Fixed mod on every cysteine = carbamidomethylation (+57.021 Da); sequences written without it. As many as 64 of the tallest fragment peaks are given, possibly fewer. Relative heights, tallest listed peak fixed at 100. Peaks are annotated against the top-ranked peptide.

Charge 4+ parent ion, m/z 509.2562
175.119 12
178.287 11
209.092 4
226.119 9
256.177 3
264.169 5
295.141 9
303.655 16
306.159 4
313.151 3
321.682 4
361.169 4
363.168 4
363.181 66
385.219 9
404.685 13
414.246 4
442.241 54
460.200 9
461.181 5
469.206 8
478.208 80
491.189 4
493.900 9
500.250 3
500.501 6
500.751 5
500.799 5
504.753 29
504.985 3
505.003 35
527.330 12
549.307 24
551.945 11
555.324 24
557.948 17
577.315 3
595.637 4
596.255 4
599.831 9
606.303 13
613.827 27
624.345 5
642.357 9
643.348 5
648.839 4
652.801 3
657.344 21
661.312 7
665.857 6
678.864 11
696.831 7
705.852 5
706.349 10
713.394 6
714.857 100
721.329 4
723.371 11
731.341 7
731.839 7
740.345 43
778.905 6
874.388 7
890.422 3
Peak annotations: y1 (175.119); b2 (256.177); y5-NH3^2 (295.141); y5^2 (303.655); y2 (306.159); b6^2 (321.682); y6^2 (361.169); y3 (363.181); b3 (385.219); y7^2 (404.685); a4 (414.246); b4 (442.241); y4-H2O (460.200); y4-NH3 (461.181); y8^2 (469.206); y4 (478.208); y13^3 (493.900); parent-H2O^4 (504.753); parent-NH3^4 (505.003); a5 (527.330); b10^2 (549.307); b5 (555.324); b15^3 (557.948); y10-NH3^2 (596.255); y5 (606.303); b11^2 (613.827); b6-H2O (624.345); b6 (642.357); y11-NH3^2 (652.801); b12^2 (657.344); y11^2 (661.312); y12^2 (696.831); b13-H2O^2 (705.852); b13-NH3^2 (706.349); b7 (713.394); b13^2 (714.857); y6 (721.329); y13-H2O^2 (731.341); y13-NH3^2 (731.839); y13^2 (740.345); b14^2 (778.905)
Peptide call: RVEGISALRDESDKDGMR, 0.99
PTMs: none; Monoisotopic mass: 2032.9960 Da; Error: -0.2 ppm; Cleavages seen: 14 of 17; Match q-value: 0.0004; Taxon: Escherichia coli; Order not shown by the fragments: R1-V2, L8-D10

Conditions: In terms of species, the sample is from Escherichia coli. Recorded for this sample: run type: fraction series; strain: K12; material: affinity pull-down eluate from cell lysate; genotype: SPA-tagged nusG; treatment: anti-FLAG pull-down, bait NusG; extract: sulfo-SDA crosslinked tryptic peptides, peptide size exclusion fraction; fraction: SEC fraction 10. Digest: trypsin. Source instrument: Orbitrap Fusion Lumos.